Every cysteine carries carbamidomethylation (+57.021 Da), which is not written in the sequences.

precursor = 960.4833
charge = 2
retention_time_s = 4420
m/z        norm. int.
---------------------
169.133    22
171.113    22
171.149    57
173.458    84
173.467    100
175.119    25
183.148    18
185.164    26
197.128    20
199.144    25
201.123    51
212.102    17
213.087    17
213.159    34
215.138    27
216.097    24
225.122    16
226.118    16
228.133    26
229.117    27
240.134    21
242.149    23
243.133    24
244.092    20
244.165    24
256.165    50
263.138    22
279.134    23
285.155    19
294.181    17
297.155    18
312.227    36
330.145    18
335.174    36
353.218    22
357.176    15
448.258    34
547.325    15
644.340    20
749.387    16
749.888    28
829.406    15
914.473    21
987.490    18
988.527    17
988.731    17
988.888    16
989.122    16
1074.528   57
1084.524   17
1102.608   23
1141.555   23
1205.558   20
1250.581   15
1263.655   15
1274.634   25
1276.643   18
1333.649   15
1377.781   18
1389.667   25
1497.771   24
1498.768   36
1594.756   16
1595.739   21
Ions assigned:
ion	m/z
y3	335.174
y4	448.258
y5	547.325
y8	987.490
y9	1074.528
y11	1274.634
y12	1389.667
b2	199.144
b3	256.165
a2	171.149
internal VGA	228.133
internal VGAG	285.155
Ranking: {"VVGAGFDSLSNYYVLGMK": "99%"}
Modified residues: none; Calculated monoisotopic mass: 1918.9499 Da; Precursor error: +1.1 ppm

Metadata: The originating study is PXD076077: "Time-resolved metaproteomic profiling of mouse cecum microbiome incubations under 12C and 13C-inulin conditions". The enzyme used for digestion was trypsin. Instrument = Orbitrap Fusion; fragmentation = HCD.